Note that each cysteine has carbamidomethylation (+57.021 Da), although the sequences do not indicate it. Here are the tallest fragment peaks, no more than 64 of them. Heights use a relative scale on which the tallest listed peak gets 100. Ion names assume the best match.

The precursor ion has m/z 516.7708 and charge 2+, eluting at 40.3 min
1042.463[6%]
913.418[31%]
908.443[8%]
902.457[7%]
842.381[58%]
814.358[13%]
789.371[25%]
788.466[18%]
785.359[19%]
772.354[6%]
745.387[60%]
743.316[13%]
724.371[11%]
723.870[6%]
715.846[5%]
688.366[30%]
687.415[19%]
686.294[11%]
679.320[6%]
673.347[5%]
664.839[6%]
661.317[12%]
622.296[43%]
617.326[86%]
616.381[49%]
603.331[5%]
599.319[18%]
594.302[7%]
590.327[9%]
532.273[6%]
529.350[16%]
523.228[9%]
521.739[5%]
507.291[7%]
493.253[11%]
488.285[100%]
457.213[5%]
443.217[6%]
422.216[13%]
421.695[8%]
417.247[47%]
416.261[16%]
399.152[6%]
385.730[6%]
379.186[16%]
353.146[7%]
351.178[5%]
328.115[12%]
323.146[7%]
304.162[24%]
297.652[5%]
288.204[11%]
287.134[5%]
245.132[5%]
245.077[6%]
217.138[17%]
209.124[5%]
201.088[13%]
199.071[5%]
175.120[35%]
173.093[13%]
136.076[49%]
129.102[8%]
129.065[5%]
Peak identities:
175.12 y1 +R
288.20 y2 +I
416.26 y3 +Q
529.35 y4 +L
616.38 y5 +S
687.42 y6 +A
788.47 y7 +T
245.08 b2 +ED
385.73 y7-18^2
328.12 b3-18
399.15 b4-18
Hits:
  EDTASLQIR (secure)
PTMs: none
Chemical formula: C42H73N13O17
Backbone bonds with an ion: 7 of 8
Precursor neutral mass: 1031.527 Da
Probably co-isolated: MLQEDELR/2 at m/z 517.25, with b2 245.13, y3 417.25, y4 532.27, y5 661.32, y7 902.46

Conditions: The proteins had been digested by trypsin. The instrument was Orbitrap Fusion Lumos, and the fragmentation method was HCD.